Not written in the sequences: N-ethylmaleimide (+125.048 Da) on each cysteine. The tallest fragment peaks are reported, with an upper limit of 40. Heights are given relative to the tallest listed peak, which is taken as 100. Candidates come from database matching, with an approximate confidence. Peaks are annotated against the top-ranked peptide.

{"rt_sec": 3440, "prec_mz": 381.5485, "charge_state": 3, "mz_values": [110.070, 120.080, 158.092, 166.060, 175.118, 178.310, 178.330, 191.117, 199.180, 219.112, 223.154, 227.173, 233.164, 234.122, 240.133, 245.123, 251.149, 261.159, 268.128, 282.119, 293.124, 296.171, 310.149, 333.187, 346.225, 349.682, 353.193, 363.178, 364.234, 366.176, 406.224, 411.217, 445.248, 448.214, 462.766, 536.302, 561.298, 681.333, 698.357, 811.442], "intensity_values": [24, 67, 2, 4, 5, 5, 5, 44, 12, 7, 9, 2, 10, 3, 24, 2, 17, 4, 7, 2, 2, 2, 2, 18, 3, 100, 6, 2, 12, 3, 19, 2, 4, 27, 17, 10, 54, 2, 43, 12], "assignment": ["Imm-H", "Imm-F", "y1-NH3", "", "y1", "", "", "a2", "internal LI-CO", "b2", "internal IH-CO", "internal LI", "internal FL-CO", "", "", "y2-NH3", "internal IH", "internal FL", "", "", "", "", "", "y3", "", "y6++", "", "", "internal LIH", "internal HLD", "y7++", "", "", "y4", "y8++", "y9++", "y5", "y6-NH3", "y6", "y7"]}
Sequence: AFLIHLDASR, high
Molecular formula: C52H83N15O14; Monoisotopic mass: 1141.6244 Da; Precursor mass error: -0.6 ppm; Share of listed intensity explained: 88%; Backbone bonds with an ion: 8 of 9; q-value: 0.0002; Measured neutral mass: 1141.624 Da; Specificity: one end was not made by the enzyme; Residues the ladder does not order: A8-S9

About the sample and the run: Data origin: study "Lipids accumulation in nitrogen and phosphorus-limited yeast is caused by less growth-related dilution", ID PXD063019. Species in the dataset: Yarrowia lipolytica and Rhodotorula toruloides. Recorded for this sample: strain: IFO0880; material: cells; method: label-free data-dependent acquisition, Orbitrap Fusion Lumos. Proteins were digested with trypsin. Fragmented by HCD.